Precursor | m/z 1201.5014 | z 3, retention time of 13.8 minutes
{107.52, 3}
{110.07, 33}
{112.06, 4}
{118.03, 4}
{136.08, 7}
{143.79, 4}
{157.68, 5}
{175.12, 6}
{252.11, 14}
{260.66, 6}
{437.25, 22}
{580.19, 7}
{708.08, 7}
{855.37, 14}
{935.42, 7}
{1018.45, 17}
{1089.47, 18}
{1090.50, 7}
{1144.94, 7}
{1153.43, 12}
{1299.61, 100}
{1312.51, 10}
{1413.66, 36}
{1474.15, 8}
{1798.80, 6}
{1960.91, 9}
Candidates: {"QADRDWYMMDEGYDEFHNPLAYSSEDYVR": "90%"}
PTMs: none; Elemental formula: C158H216N40O54S2; Calculated mass: 3601.4827 Da; Error: -0.1 ppm
Peak labels: 110.07 immonium H; 136.08 immonium Y; 175.12 y1; 252.11 internal-HN; 437.25 y3; 855.37 y7; 1018.45 y8; 1089.47 y9; 1299.61 y11; 1312.51 b10; 1413.66 y12

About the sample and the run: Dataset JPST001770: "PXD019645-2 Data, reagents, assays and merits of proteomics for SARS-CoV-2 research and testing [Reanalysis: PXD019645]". Digestion was done with trypsin. Mass spectrometer: Orbitrap Fusion Lumos.